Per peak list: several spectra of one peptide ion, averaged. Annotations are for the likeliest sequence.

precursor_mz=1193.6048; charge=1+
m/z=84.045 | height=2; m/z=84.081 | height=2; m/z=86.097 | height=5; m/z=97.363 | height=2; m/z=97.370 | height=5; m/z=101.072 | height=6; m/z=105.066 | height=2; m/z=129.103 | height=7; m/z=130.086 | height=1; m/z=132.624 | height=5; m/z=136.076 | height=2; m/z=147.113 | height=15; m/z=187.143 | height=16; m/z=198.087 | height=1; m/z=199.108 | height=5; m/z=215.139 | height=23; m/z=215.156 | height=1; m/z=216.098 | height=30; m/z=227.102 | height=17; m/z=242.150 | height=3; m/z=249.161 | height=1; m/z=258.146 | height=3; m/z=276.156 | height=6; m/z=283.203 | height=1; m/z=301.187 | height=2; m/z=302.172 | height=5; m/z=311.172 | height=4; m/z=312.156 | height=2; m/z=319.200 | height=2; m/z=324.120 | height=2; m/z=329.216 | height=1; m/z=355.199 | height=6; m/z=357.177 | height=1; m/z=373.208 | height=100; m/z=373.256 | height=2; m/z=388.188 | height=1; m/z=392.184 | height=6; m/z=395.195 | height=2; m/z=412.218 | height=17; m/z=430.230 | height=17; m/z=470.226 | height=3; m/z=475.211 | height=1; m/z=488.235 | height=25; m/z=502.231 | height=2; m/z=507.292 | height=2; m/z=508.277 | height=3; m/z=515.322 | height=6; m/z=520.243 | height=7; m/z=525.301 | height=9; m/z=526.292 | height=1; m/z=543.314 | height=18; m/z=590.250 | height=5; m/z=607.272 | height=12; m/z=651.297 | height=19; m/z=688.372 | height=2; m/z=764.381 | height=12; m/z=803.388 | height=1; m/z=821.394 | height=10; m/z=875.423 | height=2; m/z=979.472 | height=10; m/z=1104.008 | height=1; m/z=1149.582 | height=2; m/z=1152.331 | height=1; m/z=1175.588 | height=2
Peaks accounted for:
ion	m/z
y1+ +K	147.113
y2+ +E	276.156
y3+ +P	373.208
y4+ +D	488.235
y5+ +Y	651.297
y6+ +L	764.381
y8+ +SQ	979.472
b2+ +TI	215.139
b3+ +S	302.172
b4+ +Q	430.230
b5+ +L	543.314
y1-H2O+	129.103
y2-H2O+	258.146
y3-H2O+	355.199
y4-H2O+	470.226
b5-H2O+	525.301
b5-NH3+	526.292
b6-H2O+	688.372
b7-H2O+	803.388
a2+	187.143
a5+	515.322
precursor-H2O+	1175.588
SQ-H2O internal	198.087
PE-CO internal	199.108
SQ internal	216.098
PE internal	227.102
QL internal	242.150
LYD internal	392.184
QLYD internal	520.243
imm(E-H2O)	84.045
imm(K-NH3)	84.081
imm(L/I)	86.097
imm(Q)	101.072
imm(Y)	136.076
Suggested sequence: TISQLYDPEK, 99%
PTMs: none
Calculated monoisotopic mass: 1192.5976 Da
Matched intensity: 80%
Backbone bonds with an ion: 8 of 9
Taxon: Escherichia coli

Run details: Derived from Escherichia coli. Fragmentation method: HCD.